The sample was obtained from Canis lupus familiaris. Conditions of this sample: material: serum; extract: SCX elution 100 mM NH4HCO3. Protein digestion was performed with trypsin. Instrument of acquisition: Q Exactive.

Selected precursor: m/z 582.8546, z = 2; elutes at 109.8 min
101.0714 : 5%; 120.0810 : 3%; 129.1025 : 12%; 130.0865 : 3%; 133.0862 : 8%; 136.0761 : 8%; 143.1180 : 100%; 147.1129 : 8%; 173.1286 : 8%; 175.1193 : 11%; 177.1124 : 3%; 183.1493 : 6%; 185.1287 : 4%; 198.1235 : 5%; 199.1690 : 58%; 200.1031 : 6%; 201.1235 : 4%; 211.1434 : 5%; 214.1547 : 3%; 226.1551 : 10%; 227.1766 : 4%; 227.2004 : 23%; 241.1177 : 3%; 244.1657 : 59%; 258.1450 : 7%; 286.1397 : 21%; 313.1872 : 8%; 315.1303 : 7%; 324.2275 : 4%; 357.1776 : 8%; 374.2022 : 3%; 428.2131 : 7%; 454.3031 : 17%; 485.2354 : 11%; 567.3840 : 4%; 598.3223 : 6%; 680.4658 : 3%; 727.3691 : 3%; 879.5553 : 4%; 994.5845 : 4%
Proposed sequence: [Carbamidomethyl]-IDAQLLPIPK
Estimated confidence: 85%
Modifications: carbamidomethylation on the N-terminus
Elemental formula: C54H93N13O15
Precursor mass error: +2.8 ppm
Matched intensity: 69%
Bond coverage: 8 of 9
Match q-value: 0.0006
Measured neutral mass: 1163.695 Da
Annotated peaks: 147.1129 y1, 244.1657 y2, 454.3031 y4, 567.3840 y5, 680.4658 y6, 879.5553 y8, 994.5845 y9, 286.1397 b2, 357.1776 b3, 485.2354 b4, 598.3223 b5, 129.1025 y1-H2O, 130.0865 y1-NH3, 226.1551 y2-H2O, 143.1180 a1, 258.1450 a2, 183.1493 int LP-CO, 200.1031 int AQ, 211.1434 int LP, 227.1766 int LL, 313.1872 int AQL, 315.1303 int DAQ, 324.2275 int LLP, 428.2131 int DAQL, 101.0714 Q immonium